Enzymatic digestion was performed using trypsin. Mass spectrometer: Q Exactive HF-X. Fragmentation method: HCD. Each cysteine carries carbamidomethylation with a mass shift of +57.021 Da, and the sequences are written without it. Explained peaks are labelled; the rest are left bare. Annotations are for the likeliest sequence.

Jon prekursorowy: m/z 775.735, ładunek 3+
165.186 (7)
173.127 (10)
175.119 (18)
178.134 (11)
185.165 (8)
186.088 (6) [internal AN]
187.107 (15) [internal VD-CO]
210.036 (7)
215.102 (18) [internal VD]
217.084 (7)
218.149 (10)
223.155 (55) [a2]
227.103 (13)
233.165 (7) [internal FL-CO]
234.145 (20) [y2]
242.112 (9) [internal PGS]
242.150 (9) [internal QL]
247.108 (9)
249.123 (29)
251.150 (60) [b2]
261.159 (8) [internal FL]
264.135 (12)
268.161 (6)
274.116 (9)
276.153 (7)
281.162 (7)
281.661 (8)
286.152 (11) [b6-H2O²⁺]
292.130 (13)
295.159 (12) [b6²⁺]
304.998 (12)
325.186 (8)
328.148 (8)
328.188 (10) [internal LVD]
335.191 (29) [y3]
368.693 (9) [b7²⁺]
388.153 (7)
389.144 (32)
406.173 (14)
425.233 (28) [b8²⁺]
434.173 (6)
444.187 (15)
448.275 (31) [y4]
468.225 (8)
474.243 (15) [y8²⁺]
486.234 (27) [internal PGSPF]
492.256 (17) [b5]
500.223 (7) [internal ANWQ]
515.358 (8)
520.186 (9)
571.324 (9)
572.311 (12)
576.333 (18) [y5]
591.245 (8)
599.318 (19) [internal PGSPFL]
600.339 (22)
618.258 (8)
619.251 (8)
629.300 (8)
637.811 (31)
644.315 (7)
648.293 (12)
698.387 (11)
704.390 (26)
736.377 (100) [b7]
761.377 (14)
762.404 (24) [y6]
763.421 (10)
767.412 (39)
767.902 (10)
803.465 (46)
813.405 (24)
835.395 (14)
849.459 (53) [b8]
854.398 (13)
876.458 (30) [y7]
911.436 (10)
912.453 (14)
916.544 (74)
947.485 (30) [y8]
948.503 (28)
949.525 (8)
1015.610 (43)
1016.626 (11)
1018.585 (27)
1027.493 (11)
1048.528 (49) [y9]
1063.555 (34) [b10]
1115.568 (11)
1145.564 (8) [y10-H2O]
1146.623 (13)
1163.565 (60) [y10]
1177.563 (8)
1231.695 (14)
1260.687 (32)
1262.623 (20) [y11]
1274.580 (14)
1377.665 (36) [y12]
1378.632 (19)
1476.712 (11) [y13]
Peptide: HIPGSPFLVDVDTANWQLTSK 99%
PTMs: none; Chemical formula: C106H161N27O32; Cleavages seen: 16 of 20; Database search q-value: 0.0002; Neutral mass: 2324.183 Da; Order not fixed by the main ion series: H1-I2, P3-S5, S20-K21